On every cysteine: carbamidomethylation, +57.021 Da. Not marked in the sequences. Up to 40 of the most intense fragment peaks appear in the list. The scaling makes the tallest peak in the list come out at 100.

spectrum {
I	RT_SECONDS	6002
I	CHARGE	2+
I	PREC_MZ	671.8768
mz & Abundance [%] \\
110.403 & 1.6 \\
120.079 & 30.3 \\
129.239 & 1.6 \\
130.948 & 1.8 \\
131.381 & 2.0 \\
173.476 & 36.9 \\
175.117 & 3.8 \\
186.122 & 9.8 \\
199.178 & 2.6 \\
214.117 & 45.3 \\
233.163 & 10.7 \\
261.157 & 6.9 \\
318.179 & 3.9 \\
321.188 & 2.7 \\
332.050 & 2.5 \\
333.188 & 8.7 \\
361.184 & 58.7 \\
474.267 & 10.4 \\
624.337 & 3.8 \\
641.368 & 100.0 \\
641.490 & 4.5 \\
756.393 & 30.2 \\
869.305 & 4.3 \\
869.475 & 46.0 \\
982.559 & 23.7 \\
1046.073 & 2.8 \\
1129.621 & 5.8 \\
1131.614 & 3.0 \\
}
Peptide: (carb)-GLFIIDPNGVVR 85%
Molecular formula: C61H99N17O17 | Calculated mass: 1341.7405 Da | Mass error: -1.1 ppm | Explained intensity: 85% | Cleavages seen: 6 of 11 | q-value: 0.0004 | Order not shown by the fragments: G1-L2, P7-V11
Ions assigned: 120.079 (imm F), 175.117 (y1), 186.122 (a2), 214.117 (b2), 233.163 (internal LF-CO), 261.157 (internal LF), 321.188 (y6²⁺), 333.188 (a3), 361.184 (b3), 474.267 (b4), 624.337 (y6-NH3), 641.368 (y6), 756.393 (y7), 869.475 (y8), 982.559 (y9), 1129.621 (y10)

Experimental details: The sample material stems from Labeo rohita. Conditions of this sample: material: intestine tissue; treatment: vehicle (PBS injection); time: 48 hours post infection. Proteins were subjected to digestion with trypsin. Run on Orbitrap Fusion, fragmented with HCD.